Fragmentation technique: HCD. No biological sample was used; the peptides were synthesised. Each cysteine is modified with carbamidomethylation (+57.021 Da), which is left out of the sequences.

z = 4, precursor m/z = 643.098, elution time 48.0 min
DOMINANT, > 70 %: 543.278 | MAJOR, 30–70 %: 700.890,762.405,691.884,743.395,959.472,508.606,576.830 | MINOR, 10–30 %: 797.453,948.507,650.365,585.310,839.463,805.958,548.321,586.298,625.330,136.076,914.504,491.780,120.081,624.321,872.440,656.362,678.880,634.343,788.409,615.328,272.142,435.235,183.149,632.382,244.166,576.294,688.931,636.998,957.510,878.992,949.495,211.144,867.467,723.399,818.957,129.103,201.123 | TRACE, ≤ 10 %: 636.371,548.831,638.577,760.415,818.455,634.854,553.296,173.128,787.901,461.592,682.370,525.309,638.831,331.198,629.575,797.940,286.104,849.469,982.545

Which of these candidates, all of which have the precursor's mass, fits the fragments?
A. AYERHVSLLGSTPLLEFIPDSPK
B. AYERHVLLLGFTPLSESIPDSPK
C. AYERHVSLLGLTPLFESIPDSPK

(B)

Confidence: 0.99
Assigned peaks:
| m/z | ion |
|---|---|
| 244.166 | y2 |
| 331.198 | y3 |
| 543.278 | y5 |
| 272.142 | y5²⁺ |
| 656.362 | y6 |
| 743.395 | y7 |
| 872.440 | y8 |
| 959.472 | y9 |
| 585.310 | y11²⁺ |
| 435.235 | b7²⁺ |
| 982.545 | b8 |
| 491.780 | b8²⁺ |
| 548.321 | b9²⁺ |
| 576.830 | b10²⁺ |
| 650.365 | b11²⁺ |
| 700.890 | b12²⁺ |
| 805.958 | b14²⁺ |
| 849.469 | b15²⁺ |
| 957.510 | b17²⁺ |
| 129.103 | y1-H2O |
| 691.884 | b12-H2O²⁺ |
| 948.507 | b17-H2O²⁺ |
| 173.128 | internal-LS-CO |
| 183.149 | internal-PL-CO |
| 201.123 | internal-LS |
| 211.144 | internal-PL |
| 120.081 | immonium F |
| 136.076 | immonium Y |